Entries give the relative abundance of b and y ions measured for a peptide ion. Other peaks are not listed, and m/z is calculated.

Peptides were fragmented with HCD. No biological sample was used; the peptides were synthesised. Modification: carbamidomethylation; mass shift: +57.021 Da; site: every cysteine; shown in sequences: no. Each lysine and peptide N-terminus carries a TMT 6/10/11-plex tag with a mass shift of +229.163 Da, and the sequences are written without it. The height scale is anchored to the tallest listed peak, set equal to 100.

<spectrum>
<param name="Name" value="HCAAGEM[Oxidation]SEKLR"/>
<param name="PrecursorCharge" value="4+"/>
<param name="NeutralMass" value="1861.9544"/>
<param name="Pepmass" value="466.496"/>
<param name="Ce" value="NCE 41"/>
<ions>
  <Peak x="175.119" height="22" annotation="y1"/>
  <Peak x="184.118" height="27" annotation="b1²⁺"/>
  <Peak x="264.134" height="61" annotation="b2²⁺"/>
  <Peak x="288.203" height="3" annotation="y2"/>
  <Peak x="299.652" height="18" annotation="b3²⁺"/>
  <Peak x="323.234" height="11" annotation="y3²⁺"/>
  <Peak x="335.171" height="4" annotation="b4²⁺"/>
  <Peak x="363.681" height="4" annotation="b5²⁺"/>
  <Peak x="367.229" height="100" annotation="b1"/>
  <Peak x="387.755" height="11" annotation="y4²⁺"/>
  <Peak x="428.203" height="2" annotation="b6²⁺"/>
  <Peak x="431.271" height="15" annotation="y5²⁺"/>
  <Peak x="504.789" height="4" annotation="y6²⁺"/>
  <Peak x="527.260" height="21" annotation="b2"/>
  <Peak x="597.821" height="6" annotation="y8²⁺"/>
  <Peak x="598.297" height="13" annotation="b3"/>
  <Peak x="633.340" height="5" annotation="y9²⁺"/>
  <Peak x="645.461" height="2" annotation="y3"/>
  <Peak x="668.858" height="1" annotation="y10²⁺"/>
  <Peak x="669.334" height="4" annotation="b4"/>
  <Peak x="726.355" height="4" annotation="b5"/>
  <Peak x="855.398" height="2" annotation="b6"/>
  <Peak x="861.536" height="2" annotation="y5"/>
</ions>
</spectrum>

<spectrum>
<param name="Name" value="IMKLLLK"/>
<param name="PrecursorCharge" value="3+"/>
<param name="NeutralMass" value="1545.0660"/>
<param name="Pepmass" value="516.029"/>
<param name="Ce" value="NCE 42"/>
<ions>
  <Peak x="343.254" height="76" annotation="b1"/>
  <Peak x="376.276" height="100" annotation="y1"/>
  <Peak x="416.280" height="58" annotation="b3²⁺"/>
  <Peak x="472.822" height="57" annotation="b4²⁺"/>
  <Peak x="474.295" height="46" annotation="b2"/>
  <Peak x="489.360" height="81" annotation="y2"/>
  <Peak x="529.364" height="51" annotation="b5²⁺"/>
  <Peak x="536.897" height="11" annotation="y5²⁺"/>
  <Peak x="585.906" height="12" annotation="b6²⁺"/>
  <Peak x="602.444" height="78" annotation="y3"/>
  <Peak x="715.528" height="47" annotation="y4"/>
  <Peak x="831.553" height="12" annotation="b3"/>
  <Peak x="944.637" height="11" annotation="b4"/>
  <Peak x="1057.721" height="6" annotation="b5"/>
  <Peak x="1170.805" height="2" annotation="b6"/>
  <Peak x="1203.826" height="3" annotation="y6"/>
</ions>
</spectrum>

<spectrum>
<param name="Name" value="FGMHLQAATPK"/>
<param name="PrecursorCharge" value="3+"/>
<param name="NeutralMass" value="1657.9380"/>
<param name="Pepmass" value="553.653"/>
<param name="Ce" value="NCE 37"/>
<ions>
  <Peak x="237.168" height="8" annotation="y2²⁺"/>
  <Peak x="351.683" height="77" annotation="b4²⁺"/>
  <Peak x="376.276" height="22" annotation="y1"/>
  <Peak x="408.225" height="22" annotation="b5²⁺"/>
  <Peak x="434.260" height="11" annotation="b2"/>
  <Peak x="472.255" height="45" annotation="b6²⁺"/>
  <Peak x="473.328" height="100" annotation="y2"/>
  <Peak x="507.773" height="21" annotation="b7²⁺"/>
  <Peak x="543.292" height="4" annotation="b8²⁺"/>
  <Peak x="565.301" height="75" annotation="b3"/>
  <Peak x="574.376" height="20" annotation="y3"/>
  <Peak x="645.413" height="21" annotation="y4"/>
  <Peak x="702.359" height="48" annotation="b4"/>
  <Peak x="716.450" height="23" annotation="y5"/>
  <Peak x="815.444" height="14" annotation="b5"/>
  <Peak x="844.509" height="8" annotation="y6"/>
  <Peak x="943.502" height="2" annotation="b6"/>
  <Peak x="957.593" height="1" annotation="y7"/>
  <Peak x="1014.539" height="2" annotation="b7"/>
  <Peak x="1085.576" height="1" annotation="b8"/>
</ions>
</spectrum>

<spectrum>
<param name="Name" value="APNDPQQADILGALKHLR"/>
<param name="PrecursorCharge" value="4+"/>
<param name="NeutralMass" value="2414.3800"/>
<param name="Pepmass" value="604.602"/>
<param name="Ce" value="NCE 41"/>
<ions>
  <Peak x="175.119" height="14" annotation="y1"/>
  <Peak x="288.203" height="3" annotation="y2"/>
  <Peak x="301.207" height="41" annotation="b1"/>
  <Peak x="391.764" height="1" annotation="y4²⁺"/>
  <Peak x="398.260" height="1" annotation="b2"/>
  <Peak x="425.262" height="5" annotation="y3"/>
  <Peak x="448.306" height="2" annotation="y5²⁺"/>
  <Peak x="483.824" height="2" annotation="y6²⁺"/>
  <Peak x="568.877" height="22" annotation="y8²⁺"/>
  <Peak x="625.419" height="30" annotation="y9²⁺"/>
  <Peak x="627.330" height="100" annotation="b4"/>
  <Peak x="682.932" height="19" annotation="y10²⁺"/>
  <Peak x="718.451" height="23" annotation="y11²⁺"/>
  <Peak x="724.383" height="4" annotation="b5"/>
  <Peak x="782.480" height="10" annotation="y12²⁺"/>
  <Peak x="846.510" height="1" annotation="y13²⁺"/>
  <Peak x="852.441" height="6" annotation="b6"/>
  <Peak x="895.604" height="2" annotation="y5"/>
  <Peak x="966.641" height="1" annotation="y6"/>
  <Peak x="1023.662" height="9" annotation="y7"/>
  <Peak x="1136.747" height="5" annotation="y8"/>
</ions>
</spectrum>

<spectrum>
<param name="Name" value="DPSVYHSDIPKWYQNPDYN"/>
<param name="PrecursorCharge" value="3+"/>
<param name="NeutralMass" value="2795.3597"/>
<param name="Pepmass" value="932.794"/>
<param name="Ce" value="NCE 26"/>
<ions>
  <Peak x="133.061" height="1" annotation="y1"/>
  <Peak x="296.124" height="8" annotation="y2"/>
  <Peak x="345.197" height="30" annotation="b1"/>
  <Peak x="464.740" height="19" annotation="b6²⁺"/>
  <Peak x="508.204" height="50" annotation="y4"/>
  <Peak x="565.769" height="100" annotation="b8²⁺"/>
  <Peak x="622.311" height="60" annotation="b9²⁺"/>
  <Peak x="628.350" height="14" annotation="b4"/>
  <Peak x="750.305" height="6" annotation="y6"/>
  <Peak x="777.383" height="14" annotation="y10²⁺"/>
  <Peak x="791.414" height="24" annotation="b5"/>
  <Peak x="833.925" height="4" annotation="y11²⁺"/>
  <Peak x="849.467" height="32" annotation="b11²⁺"/>
  <Peak x="913.369" height="4" annotation="y7"/>
  <Peak x="928.473" height="12" annotation="b6"/>
  <Peak x="934.954" height="2" annotation="y13²⁺"/>
  <Peak x="942.506" height="22" annotation="b12²⁺"/>
  <Peak x="1003.484" height="5" annotation="y14²⁺"/>
  <Peak x="1024.038" height="24" annotation="b13²⁺"/>
  <Peak x="1088.067" height="33" annotation="b14²⁺"/>
  <Peak x="1099.448" height="5" annotation="y8"/>
  <Peak x="1130.532" height="7" annotation="b8"/>
  <Peak x="1145.089" height="51" annotation="b15²⁺"/>
  <Peak x="1226.592" height="5" annotation="y18²⁺"/>
  <Peak x="1243.616" height="9" annotation="b9"/>
  <Peak x="1553.759" height="8" annotation="y10"/>
</ions>
</spectrum>

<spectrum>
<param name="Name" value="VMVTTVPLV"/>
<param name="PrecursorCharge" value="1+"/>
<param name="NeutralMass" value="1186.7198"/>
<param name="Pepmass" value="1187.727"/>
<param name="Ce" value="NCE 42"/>
<ions>
  <Peak x="231.170" height="3" annotation="y2"/>
  <Peak x="328.223" height="2" annotation="y3"/>
  <Peak x="329.239" height="93" annotation="b1"/>
  <Peak x="460.279" height="100" annotation="b2"/>
  <Peak x="559.348" height="51" annotation="b3"/>
  <Peak x="660.395" height="39" annotation="b4"/>
  <Peak x="761.443" height="8" annotation="b5"/>
</ions>
</spectrum>

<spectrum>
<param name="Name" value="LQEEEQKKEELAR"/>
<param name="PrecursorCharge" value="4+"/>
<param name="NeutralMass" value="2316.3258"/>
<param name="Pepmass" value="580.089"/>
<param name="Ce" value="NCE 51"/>
<ions>
  <Peak x="175.119" height="100" annotation="y1"/>
  <Peak x="246.156" height="13" annotation="y2"/>
  <Peak x="343.254" height="57" annotation="b1"/>
  <Peak x="359.240" height="27" annotation="y3"/>
  <Peak x="471.313" height="44" annotation="b2"/>
  <Peak x="487.305" height="8" annotation="y8³⁺"/>
  <Peak x="488.283" height="25" annotation="y4"/>
  <Peak x="600.355" height="33" annotation="b3"/>
  <Peak x="616.347" height="7" annotation="y11³⁺"/>
  <Peak x="617.325" height="16" annotation="y5"/>
  <Peak x="672.382" height="3" annotation="b7²⁺"/>
  <Peak x="729.398" height="25" annotation="b4"/>
  <Peak x="858.441" height="15" annotation="b5"/>
  <Peak x="974.583" height="3" annotation="y6"/>
  <Peak x="986.499" height="9" annotation="b6"/>
</ions>
</spectrum>

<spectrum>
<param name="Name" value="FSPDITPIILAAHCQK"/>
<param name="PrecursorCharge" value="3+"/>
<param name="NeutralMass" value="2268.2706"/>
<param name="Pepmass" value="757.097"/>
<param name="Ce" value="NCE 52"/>
<ions>
  <Peak x="376.276" height="22" annotation="y1"/>
  <Peak x="377.239" height="34" annotation="b1"/>
  <Peak x="401.216" height="2" annotation="y4²⁺"/>
  <Peak x="436.734" height="7" annotation="y5²⁺"/>
  <Peak x="464.271" height="44" annotation="b2"/>
  <Peak x="504.334" height="12" annotation="y2"/>
  <Peak x="664.365" height="17" annotation="y3"/>
  <Peak x="676.350" height="100" annotation="b4"/>
  <Peak x="789.434" height="16" annotation="b5"/>
  <Peak x="801.424" height="3" annotation="y4"/>
  <Peak x="872.461" height="14" annotation="y5"/>
  <Peak x="890.482" height="12" annotation="b6"/>
  <Peak x="943.498" height="1" annotation="y6"/>
  <Peak x="987.535" height="1" annotation="b7"/>
  <Peak x="1100.619" height="2" annotation="b8"/>
</ions>
</spectrum>

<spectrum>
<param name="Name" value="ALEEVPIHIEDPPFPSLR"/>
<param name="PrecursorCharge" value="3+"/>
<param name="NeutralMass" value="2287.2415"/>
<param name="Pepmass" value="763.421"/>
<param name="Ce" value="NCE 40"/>
<ions>
  <Peak x="175.119" height="7" annotation="y1"/>
  <Peak x="301.207" height="7" annotation="b1"/>
  <Peak x="414.291" height="8" annotation="b2"/>
  <Peak x="472.288" height="6" annotation="y4"/>
  <Peak x="543.334" height="15" annotation="b3"/>
  <Peak x="559.824" height="4" annotation="b8²⁺"/>
  <Peak x="616.366" height="1" annotation="b9²⁺"/>
  <Peak x="619.356" height="1" annotation="y5"/>
  <Peak x="672.377" height="55" annotation="b4"/>
  <Peak x="716.409" height="7" annotation="y6"/>
  <Peak x="738.401" height="2" annotation="b11²⁺"/>
  <Peak x="771.445" height="51" annotation="b5"/>
  <Peak x="813.462" height="100" annotation="y7"/>
  <Peak x="868.498" height="13" annotation="b6"/>
  <Peak x="981.582" height="23" annotation="b7"/>
  <Peak x="1057.531" height="2" annotation="y9"/>
  <Peak x="1170.615" height="3" annotation="y10"/>
</ions>
</spectrum>